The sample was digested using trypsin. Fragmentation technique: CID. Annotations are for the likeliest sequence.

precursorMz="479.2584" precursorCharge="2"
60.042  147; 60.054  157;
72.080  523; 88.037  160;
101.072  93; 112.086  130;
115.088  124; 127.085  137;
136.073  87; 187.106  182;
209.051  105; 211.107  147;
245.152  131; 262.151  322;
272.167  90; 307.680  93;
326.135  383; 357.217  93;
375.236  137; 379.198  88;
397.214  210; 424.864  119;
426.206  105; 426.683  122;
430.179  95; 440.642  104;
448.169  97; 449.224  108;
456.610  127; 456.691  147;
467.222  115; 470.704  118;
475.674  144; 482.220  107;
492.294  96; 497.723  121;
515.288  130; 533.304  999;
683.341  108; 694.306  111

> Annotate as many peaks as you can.
72.080 immonium V, 101.072 immonium Q, 112.086 immonium R-NH3, 211.107 b2, 262.151 y2, 326.135 b3, 375.236 y3, 482.220 b5, 515.288 y5-H2O, 533.304 y5

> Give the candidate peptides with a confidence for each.
[Gln->pyro-Glu]-QVDVGTISR - secure, 99%

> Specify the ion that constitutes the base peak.
What appears at m/z 533.304 is y5, namely the last 5 residues (GTISR), charge 1+.

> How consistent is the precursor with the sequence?
Error in ppm: +10.0 (calculated m/z 479.2536).

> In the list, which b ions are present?
b2, b3 and b5.